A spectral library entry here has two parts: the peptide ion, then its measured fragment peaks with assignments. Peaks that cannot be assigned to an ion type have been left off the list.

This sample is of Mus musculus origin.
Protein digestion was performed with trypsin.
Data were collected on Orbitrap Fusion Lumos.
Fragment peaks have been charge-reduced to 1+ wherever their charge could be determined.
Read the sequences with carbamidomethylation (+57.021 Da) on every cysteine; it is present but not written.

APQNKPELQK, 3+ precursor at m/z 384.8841
129.102, 115 "y1-H2O" / 130.086, 17 "y1-NH3" / 141.102, 58 "a2" / 147.113, 62 "y1" / 169.097, 14 "b2" / 226.118, 65 "internal PQ" /
258.144, 15 "y2-NH3" / 340.162, 13 "internal PQN" / 388.256, 15 "y3" / 428.746, 29 "y7++" / 483.771, 81 "y8-H2O++" / 517.298, 12 "y4" /
614.350, 131 "y5" / 742.444, 21 "y6" / 856.487, 13 "y7" / 967.523, 186 "y8-NH3" / 984.546, 50 "y8" / 1064.570, 90 "y9-NH3" /
1081.598, 999 "y9" / 1152.632, 157 "prec"
Est. probability: 99%